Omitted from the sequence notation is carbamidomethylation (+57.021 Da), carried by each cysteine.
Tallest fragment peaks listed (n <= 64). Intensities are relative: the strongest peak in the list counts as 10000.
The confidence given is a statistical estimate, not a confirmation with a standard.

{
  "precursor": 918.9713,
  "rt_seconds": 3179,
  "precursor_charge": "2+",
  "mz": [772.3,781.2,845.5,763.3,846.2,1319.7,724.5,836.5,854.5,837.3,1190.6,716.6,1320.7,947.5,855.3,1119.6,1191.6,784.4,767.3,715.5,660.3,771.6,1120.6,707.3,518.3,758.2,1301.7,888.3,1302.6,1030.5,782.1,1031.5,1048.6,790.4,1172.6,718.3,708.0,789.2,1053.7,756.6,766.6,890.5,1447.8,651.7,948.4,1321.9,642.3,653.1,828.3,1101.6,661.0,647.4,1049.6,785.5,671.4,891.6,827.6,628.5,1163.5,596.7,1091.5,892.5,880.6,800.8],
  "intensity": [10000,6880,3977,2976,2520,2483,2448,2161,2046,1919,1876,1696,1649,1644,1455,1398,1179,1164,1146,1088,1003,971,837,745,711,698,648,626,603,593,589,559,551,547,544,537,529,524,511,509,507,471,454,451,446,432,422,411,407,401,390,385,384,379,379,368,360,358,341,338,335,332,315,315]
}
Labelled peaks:
* 518.3 = y4
* 647.4 = y5
* 718.3 = y6
* 890.5 = y8
* 790.4 = y13++
* 854.5 = y14++
* 671.4 = b5
* 784.4 = b6
* 947.5 = b7
* 1048.6 = b8
* 1119.6 = b9
* 1190.6 = b10
* 1319.7 = b11
* 660.3 = b11++
* 1447.8 = b12
* 724.5 = b12++
* 781.2 = b13++
* 772.3 = y7-NH3
* 767.3 = b6-NH3
* 1030.5 = b8-H2O
* 1101.6 = b9-H2O
* 1172.6 = b10-H2O
* 1301.7 = b11-H2O
* 845.5 = b14++ or y14-H2O++
* 785.5 = b6 M+1
* 948.4 = b7 M+1
* 1049.6 = b8 M+1
* 1120.6 = b9 M+1
* 1191.6 = b10 M+1
* 1320.7 = b11 M+1
Plausible peptides:
- EKREQLYTAAEKIEE (50%)
- EKREQIYTAAEKIEE (50%)

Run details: The sample analysed here came from Schizosaccharomyces pombe OY26. Digested with Asp-N. Mass spectrometer: LTQ Orbitrap Elite. Fragmentation method: CID. The fragment scans are low resolution (about ±0.5 m/z).